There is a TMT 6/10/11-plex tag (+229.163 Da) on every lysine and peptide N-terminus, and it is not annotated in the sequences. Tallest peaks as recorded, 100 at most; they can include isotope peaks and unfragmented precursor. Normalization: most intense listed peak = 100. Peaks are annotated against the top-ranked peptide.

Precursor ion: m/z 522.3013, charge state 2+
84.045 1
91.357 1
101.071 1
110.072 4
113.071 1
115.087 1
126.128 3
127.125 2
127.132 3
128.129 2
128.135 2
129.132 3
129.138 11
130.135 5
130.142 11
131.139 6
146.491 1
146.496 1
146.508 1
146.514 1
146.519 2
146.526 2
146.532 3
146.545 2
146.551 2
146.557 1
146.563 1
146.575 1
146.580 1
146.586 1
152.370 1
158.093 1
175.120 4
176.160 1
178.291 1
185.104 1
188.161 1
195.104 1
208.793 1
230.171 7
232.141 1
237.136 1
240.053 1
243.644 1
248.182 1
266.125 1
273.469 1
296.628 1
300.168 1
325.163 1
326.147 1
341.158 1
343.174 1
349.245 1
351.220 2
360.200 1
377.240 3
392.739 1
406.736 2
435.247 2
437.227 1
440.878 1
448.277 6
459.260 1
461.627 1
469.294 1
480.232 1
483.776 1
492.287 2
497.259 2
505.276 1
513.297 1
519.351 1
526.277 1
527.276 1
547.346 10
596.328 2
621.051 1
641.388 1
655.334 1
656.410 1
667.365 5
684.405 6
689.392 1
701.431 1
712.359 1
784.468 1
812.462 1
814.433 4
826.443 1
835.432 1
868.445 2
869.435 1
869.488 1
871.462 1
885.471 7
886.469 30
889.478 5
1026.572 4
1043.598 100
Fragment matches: 175.120 y1 +R, 232.141 y2 +G, 360.200 y3 +Q, 497.259 y4 +H, 596.328 y5 +V, 667.365 y6 +A, 377.240 b1 +F, 448.277 b2 +A, 547.346 b3 +V, 684.405 b4 +H, 812.462 b5 +Q, 406.736 b5++, 869.488 b6 +G, 435.247 b6++, 158.093 y1-NH3, 343.174 y3-NH3, 480.232 y4-NH3, 349.245 a1, 519.351 a3, 656.410 a4, 784.468 a5, 513.297 p-H2O++, 1043.598 p, 84.045 immonium Q-NH3, 101.071 immonium Q, 110.072 immonium H, 230.171 intact tag, 126.128 reporter, 127.125 reporter, 127.132 reporter, 128.129 reporter, 128.135 reporter, 129.132 reporter, 129.138 reporter, 130.135 reporter, 130.142 reporter, 131.139 reporter
Interpretation: FAVHQGR - 0.99
Elemental formula: C44[13C]4H75N14[15N]O11 | Calculated mass: 1042.5875 Da | Intensity explained: 70% | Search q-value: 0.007 | Protein match: Fibronectin (Fn1, P11276) | Protein positions: 977-983 | Organism: Mus musculus

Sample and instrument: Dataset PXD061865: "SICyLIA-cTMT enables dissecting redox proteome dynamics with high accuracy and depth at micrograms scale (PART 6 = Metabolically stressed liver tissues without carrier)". The material is from Mus musculus. Sample details: strain: C57BL/6J background; material: liver; tmt channels: wild type and ob/ob mouse livers. The peptides come from proteins digested with trypsin. Tandem mass spectra were obtained on Orbitrap Fusion Lumos. Note that fragments of known charge are reported as if singly charged.